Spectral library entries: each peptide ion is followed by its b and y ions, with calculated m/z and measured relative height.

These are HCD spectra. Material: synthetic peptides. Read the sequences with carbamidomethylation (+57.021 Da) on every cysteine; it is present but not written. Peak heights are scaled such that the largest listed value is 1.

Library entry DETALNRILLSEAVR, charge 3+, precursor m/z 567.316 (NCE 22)
175.119;0.01 "y(1)"
245.077;0.39 "b(2)"
274.187;0.02 "y(2)"
281.153;0.04 "y(5)++"
337.695;0.07 "y(6)++"
345.224;0.06 "y(3)"
346.124;0.13 "b(3)"
394.237;0.03 "y(7)++"
400.698;0.15 "b(7)++"
417.162;0.06 "b(4)"
457.241;0.14 "b(8)++"
474.267;0.08 "y(4)"
513.783;0.20 "b(9)++"
528.830;0.03 "y(9)++"
530.246;0.03 "b(5)"
561.299;1.00 "y(5)"
570.325;0.11 "b(10)++"
585.851;0.21 "y(10)++"
613.841;0.02 "b(11)++"
642.393;0.37 "y(11)++"
674.383;0.33 "y(6)"
677.912;0.43 "y(12)++"
713.880;0.01 "b(13)++"
728.436;0.94 "y(13)++"
787.467;0.12 "y(7)"
800.390;0.04 "b(7)"
900.551;0.01 "y(8)"
913.474;0.09 "b(8)"
1026.558;0.07 "b(9)"
1139.642;0.01 "b(10)"

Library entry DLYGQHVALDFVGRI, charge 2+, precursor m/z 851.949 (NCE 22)
229.118;0.09 "b(2)"
345.224;0.25 "y(3)"
449.203;0.12 "b(4)"
577.262;0.12 "b(5)"
591.361;0.53 "y(5)"
656.362;0.60 "y(12)++"
706.388;0.26 "y(6)"
714.321;0.28 "b(6)"
737.894;0.72 "y(13)++"
786.402;0.58 "b(14)++"
794.436;0.70 "y(14)++"
813.389;0.86 "b(7)"
819.472;0.25 "y(7)"
884.426;0.19 "b(8)"
890.509;1.00 "y(8)"
989.578;0.50 "y(9)"
997.510;0.23 "b(9)"
1112.537;0.41 "b(10)"
1126.637;0.56 "y(10)"
1358.674;0.19 "b(12)"

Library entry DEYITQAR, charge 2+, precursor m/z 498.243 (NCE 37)
175.119;0.20 "y(1)"
238.135;0.01 "y(4)++"
245.077;0.62 "b(2)"
246.156;0.09 "y(2)"
374.215;0.12 "y(3)"
408.140;0.07 "b(3)"
475.262;1.00 "y(4)"
588.346;0.70 "y(5)"
751.410;0.54 "y(6)"

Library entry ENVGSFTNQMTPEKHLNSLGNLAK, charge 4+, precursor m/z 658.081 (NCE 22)
147.113;0.02 "y(1)"
244.093;0.12 "b(2)"
343.161;0.04 "b(3)"
474.268;0.01 "y(13)+++"
507.951;0.01 "y(14)+++"
594.317;0.01 "y(16)+++"
632.332;0.04 "y(17)+++"
643.304;0.01 "b(17)+++"
666.014;0.15 "y(18)+++"
710.899;0.06 "y(13)++"
715.037;0.30 "y(19)+++"
744.048;0.28 "y(20)+++"
761.423;0.05 "y(14)++"
763.055;1.00 "y(21)+++"
796.078;0.17 "y(22)+++"
826.943;0.04 "y(15)++"

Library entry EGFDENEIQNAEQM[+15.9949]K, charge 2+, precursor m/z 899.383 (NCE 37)
147.113;0.28 "y(1)"
187.071;0.65 "b(2)"
294.148;1.00 "y(2)"
334.140;0.05 "b(3)"
422.207;0.51 "y(3)"
449.167;0.28 "b(4)"
551.249;0.52 "y(4)"
578.209;0.24 "b(5)"
622.286;0.55 "y(5)"
692.252;0.12 "b(6)"
736.329;0.65 "y(6)"
821.295;0.05 "b(7)"
864.388;0.49 "y(7)"
977.472;0.38 "y(8)"
1106.515;0.13 "y(9)"
1220.558;0.18 "y(10)"
1349.600;0.06 "y(11)"

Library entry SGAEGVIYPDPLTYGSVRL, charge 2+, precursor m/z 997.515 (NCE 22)
216.098;0.03 "b(3)"
345.140;0.03 "b(4)"
402.162;0.04 "b(5)"
501.230;0.43 "b(6)"
531.325;0.11 "y(5)"
614.314;0.64 "b(7)"
777.378;0.72 "b(8)"
931.968;0.05 "b(18)++"
989.457;0.40 "b(10)"
1005.573;0.17 "y(9)"
1217.652;1.00 "y(11)"
1380.716;0.54 "y(12)"
1493.800;0.27 "y(13)"

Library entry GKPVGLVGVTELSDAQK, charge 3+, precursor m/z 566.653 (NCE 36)
147.113;0.19 "y(1)"
186.124;0.34 "b(2)"
275.171;0.17 "y(2)"
331.179;0.02 "y(6)++"
346.208;0.36 "y(3)"
382.245;0.07 "b(4)"
439.266;0.06 "b(5)"
461.235;0.27 "y(4)"
548.267;1.00 "y(5)"
552.350;0.32 "b(6)"
651.419;0.20 "b(7)"
661.352;0.94 "y(6)"
708.440;0.48 "b(8)"
790.394;0.44 "y(7)"
807.509;0.21 "b(9)"
891.442;0.66 "y(8)"
908.556;0.05 "b(10)"
990.510;0.03 "y(9)"
1037.599;0.10 "b(11)"
1047.532;0.15 "y(10)"
1146.600;0.02 "y(11)"

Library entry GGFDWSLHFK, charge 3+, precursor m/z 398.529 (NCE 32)
115.050;0.26 "b(2)"
147.113;0.14 "y(1)"
216.124;0.03 "y(3)++"
262.119;0.04 "b(3)"
272.666;0.02 "y(4)++"
294.181;0.42 "y(2)"
316.182;0.06 "y(5)++"
377.146;0.02 "b(4)"
409.221;0.15 "y(6)++"
431.240;0.56 "y(3)"
466.735;0.16 "y(7)++"
540.269;0.01 "y(8)++"
544.324;0.21 "y(4)"
563.225;0.01 "b(5)"
631.356;1.00 "y(5)"
817.436;0.16 "y(6)"
932.462;0.10 "y(7)"

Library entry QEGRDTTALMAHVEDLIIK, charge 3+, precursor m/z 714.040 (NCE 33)
147.113;0.54 "y(1)"
260.197;0.49 "y(2)"
373.281;0.03 "y(3)"
430.199;0.10 "b(8)++"
483.785;0.25 "y(8)++"
486.365;0.11 "y(4)"
486.741;0.14 "b(9)++"
519.303;0.07 "y(9)++"
586.258;0.03 "b(5)"
587.780;0.03 "b(11)++"
601.392;0.04 "y(5)"
656.309;0.30 "b(12)++"
705.843;0.19 "b(13)++"
730.435;0.18 "y(6)"
770.365;0.14 "b(14)++"
827.878;1.00 "b(15)++"
859.390;0.17 "b(8)"
884.420;0.65 "b(16)++"
940.962;0.23 "b(17)++"
966.562;0.21 "y(8)"
972.474;0.34 "b(9)"
997.504;0.04 "b(18)++"
1037.599;0.15 "y(9)"
1103.515;0.12 "b(10)"
1168.639;0.08 "y(10)"
1174.552;0.30 "b(11)"

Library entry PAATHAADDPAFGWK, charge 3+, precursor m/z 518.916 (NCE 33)
147.113;0.26 "y(1)"
169.097;0.25 "b(2)"
239.624;0.79 "b(5)++"
275.143;0.41 "b(6)++"
310.661;0.10 "b(7)++"
333.192;0.19 "y(2)"
341.182;0.05 "b(4)"
353.190;0.21 "y(6)++"
368.175;0.13 "b(8)++"
390.214;0.39 "y(3)"
425.688;0.39 "b(9)++"
474.215;0.11 "b(10)++"
478.241;0.24 "b(5)"
509.733;0.07 "b(11)++"
537.282;0.36 "y(4)"
549.278;0.06 "b(6)"
607.783;0.20 "y(11)++"
608.319;0.21 "y(5)"
620.315;0.04 "b(7)"
658.307;0.06 "y(12)++"
693.826;0.06 "y(13)++"
705.372;1.00 "y(6)"
729.344;0.17 "y(14)++"
820.399;0.14 "y(7)"
850.369;0.25 "b(9)"
935.426;0.18 "y(8)"
947.422;0.01 "b(10)"
1006.463;0.30 "y(9)"
1018.459;0.10 "b(11)"
1077.500;0.25 "y(10)"
1214.559;0.03 "y(11)"
1222.549;0.03 "b(13)"

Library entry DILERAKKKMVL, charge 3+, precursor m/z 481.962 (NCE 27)
132.102;0.42 "y(1)"
229.118;0.14 "b(2)"
231.170;0.07 "y(2)"
487.321;0.05 "y(8)++"
551.842;0.17 "y(9)++"
607.358;0.03 "b(10)++"
608.384;1.00 "y(10)++"
656.892;0.20 "b(11)++"

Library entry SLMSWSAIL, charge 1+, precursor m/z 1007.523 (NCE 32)
201.123;1.00 "b(2)"
332.164;0.71 "b(3)"
419.196;0.75 "b(4)"
605.275;0.43 "b(5)"
763.344;0.39 "b(7)"